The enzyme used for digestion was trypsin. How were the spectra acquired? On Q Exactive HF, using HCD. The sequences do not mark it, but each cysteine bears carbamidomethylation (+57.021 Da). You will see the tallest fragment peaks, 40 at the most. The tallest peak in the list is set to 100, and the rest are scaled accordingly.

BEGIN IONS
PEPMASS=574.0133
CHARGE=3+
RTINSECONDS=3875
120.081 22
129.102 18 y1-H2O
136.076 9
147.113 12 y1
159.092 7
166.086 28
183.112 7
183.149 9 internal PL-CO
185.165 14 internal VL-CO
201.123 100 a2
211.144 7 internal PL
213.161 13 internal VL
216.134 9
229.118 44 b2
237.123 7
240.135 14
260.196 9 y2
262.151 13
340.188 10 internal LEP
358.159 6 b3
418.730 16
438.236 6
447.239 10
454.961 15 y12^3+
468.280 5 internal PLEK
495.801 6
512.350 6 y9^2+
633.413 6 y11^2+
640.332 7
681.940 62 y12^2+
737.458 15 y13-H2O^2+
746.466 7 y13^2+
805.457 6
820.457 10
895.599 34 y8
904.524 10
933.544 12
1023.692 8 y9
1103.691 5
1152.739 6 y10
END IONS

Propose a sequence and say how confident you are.
DLEPLEKPVNVLLLK - confident